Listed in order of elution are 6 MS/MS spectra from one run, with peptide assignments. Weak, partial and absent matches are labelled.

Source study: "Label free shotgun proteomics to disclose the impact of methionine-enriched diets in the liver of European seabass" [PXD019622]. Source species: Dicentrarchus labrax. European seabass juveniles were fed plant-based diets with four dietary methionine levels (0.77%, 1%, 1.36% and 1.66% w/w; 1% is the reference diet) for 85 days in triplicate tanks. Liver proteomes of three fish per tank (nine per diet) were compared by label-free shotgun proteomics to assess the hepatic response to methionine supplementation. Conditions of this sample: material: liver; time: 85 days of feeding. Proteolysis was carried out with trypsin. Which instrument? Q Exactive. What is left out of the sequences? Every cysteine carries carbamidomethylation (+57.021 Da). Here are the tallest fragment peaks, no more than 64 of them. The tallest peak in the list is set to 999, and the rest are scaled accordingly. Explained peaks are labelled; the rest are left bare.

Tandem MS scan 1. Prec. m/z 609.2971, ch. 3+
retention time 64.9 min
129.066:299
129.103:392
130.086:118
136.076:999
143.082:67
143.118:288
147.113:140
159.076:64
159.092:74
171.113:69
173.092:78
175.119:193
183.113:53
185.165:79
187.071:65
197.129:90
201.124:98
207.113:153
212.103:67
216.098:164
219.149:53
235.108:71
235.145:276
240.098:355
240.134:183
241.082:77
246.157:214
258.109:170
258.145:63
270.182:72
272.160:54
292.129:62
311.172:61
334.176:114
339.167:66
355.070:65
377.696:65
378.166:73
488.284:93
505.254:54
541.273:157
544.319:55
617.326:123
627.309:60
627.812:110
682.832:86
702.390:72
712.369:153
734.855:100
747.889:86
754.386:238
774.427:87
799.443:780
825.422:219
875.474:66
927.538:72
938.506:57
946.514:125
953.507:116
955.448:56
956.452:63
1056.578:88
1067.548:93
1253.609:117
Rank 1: unidentified
Part of the spectrum fits: GIYAYGFEKPSAIQQR (3+, m/z 609.98): b2 171.113, y1 175.119, b3 334.176, y4 544.319, y6 702.390, y7 799.443, y8 927.538, y9 1056.578

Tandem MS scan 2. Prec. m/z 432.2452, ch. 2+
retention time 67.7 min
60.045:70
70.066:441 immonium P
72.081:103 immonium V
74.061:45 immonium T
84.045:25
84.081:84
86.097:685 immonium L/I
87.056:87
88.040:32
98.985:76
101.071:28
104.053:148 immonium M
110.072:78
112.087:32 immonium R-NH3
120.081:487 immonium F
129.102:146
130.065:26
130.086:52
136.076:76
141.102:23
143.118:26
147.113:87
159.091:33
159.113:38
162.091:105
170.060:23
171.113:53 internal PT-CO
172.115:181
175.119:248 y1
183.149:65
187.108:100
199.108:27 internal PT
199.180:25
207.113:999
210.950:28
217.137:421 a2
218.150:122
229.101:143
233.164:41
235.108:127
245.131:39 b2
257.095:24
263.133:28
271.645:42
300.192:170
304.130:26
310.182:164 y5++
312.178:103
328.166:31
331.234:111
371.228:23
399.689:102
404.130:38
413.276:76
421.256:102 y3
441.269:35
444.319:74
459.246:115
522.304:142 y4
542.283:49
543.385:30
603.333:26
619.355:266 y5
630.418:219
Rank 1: MLPTFVR - tentative
Probable second peptide in the scan: SFSVILAK (2+, m/z 432.76): y1 147.113, y2 218.150, b2 235.108, y3 331.234, y4 444.319, y5 543.385, y6 630.418

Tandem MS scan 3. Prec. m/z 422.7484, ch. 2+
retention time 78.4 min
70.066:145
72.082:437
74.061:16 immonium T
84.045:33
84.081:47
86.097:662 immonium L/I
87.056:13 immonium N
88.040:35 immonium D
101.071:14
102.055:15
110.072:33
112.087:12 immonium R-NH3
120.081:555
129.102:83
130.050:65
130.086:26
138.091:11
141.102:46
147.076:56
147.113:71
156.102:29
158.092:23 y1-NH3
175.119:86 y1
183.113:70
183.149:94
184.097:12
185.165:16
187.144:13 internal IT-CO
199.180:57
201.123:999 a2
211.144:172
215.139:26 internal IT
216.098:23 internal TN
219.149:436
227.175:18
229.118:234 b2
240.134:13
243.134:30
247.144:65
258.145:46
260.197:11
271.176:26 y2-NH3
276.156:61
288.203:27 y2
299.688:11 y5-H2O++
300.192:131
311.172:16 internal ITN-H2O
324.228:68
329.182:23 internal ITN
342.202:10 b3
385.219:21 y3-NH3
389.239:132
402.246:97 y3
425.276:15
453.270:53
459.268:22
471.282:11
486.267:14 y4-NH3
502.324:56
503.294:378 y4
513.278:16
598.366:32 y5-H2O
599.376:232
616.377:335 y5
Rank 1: LDITNLR - fairly confident

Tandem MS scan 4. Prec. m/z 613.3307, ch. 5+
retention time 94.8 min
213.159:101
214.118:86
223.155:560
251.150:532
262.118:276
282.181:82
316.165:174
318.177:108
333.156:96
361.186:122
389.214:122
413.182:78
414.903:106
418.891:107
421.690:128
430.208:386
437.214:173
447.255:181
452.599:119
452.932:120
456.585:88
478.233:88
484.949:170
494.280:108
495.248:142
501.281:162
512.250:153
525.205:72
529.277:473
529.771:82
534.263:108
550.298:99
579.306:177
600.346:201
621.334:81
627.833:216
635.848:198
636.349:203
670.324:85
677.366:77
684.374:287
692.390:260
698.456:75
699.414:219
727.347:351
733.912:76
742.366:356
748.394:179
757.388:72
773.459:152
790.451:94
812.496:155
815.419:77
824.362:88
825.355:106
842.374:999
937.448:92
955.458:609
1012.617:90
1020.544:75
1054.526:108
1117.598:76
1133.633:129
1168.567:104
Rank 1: no confident match

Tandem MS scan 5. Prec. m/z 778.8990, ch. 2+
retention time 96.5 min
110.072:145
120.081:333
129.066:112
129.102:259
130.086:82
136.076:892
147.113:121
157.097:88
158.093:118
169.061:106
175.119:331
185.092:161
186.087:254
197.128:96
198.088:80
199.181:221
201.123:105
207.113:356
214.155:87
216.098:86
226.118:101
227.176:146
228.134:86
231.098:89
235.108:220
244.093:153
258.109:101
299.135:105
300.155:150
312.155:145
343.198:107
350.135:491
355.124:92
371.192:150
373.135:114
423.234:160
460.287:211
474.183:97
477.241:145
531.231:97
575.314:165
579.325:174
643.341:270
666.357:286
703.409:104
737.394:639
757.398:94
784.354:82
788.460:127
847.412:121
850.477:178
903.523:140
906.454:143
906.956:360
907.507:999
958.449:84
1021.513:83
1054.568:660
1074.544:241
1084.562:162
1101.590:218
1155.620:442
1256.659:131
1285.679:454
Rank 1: no reliable match

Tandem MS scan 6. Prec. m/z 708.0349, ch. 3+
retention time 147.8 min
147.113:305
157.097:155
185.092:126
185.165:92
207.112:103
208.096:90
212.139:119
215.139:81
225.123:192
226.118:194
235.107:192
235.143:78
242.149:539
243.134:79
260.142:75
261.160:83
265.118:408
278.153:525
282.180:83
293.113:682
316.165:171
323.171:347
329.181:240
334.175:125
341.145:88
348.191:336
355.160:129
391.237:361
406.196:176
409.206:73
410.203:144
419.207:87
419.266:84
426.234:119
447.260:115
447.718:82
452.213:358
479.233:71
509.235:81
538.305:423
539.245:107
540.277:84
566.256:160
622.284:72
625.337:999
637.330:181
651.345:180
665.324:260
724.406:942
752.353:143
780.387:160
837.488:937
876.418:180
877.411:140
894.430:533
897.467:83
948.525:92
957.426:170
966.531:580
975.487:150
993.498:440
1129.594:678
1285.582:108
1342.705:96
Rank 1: unknown